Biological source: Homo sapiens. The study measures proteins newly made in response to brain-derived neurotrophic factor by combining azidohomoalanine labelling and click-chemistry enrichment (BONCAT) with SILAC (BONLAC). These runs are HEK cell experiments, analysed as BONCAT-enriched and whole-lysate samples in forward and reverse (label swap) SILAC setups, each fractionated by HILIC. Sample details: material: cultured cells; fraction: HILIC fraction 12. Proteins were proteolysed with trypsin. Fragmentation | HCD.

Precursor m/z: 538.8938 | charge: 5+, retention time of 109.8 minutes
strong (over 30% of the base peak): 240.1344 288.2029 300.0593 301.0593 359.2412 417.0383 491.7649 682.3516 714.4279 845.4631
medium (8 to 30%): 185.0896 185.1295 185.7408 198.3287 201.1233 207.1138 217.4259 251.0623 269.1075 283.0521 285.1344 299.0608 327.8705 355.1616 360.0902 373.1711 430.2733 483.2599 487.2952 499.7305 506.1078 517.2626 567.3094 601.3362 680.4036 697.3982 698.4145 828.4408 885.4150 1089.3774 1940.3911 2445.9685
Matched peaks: y_3 = 359.2412, y_7 = 714.4279, y_8 = 845.4631, y_12++ = 682.3516, y_9++ = 491.7649, y_2 = 288.2029, b_2-H2O = 240.1344, y_4 = 430.2733, internal-FH = 285.1344, y_7-NH3 = 697.3982, y_8-NH3 = 828.4408, b_5-H2O = 567.3094, b_6 = 698.4145, b_6-H2O = 680.4036, internal-LS = 201.1233, y_6 = 601.3362, y_5 = 487.2952, y_9-NH3++ = 483.2599, b_3 = 373.1711, b_3-H2O = 355.1616, internal-HM = 269.1075, internal-AL = 185.1295
Top candidate: EKDVLIKDTTALSFFHMLNGAALR
Confidence: fairly high, 90%
Formula: C121H196N32O35S; Bond coverage: 11 of 23; Protein's organism: Homo sapiens; Neutral mass: 2689.433 Da; Residues whose order the peaks leave open: E1-D3, V4-I6, K7-L12, S13-F15, L23-R24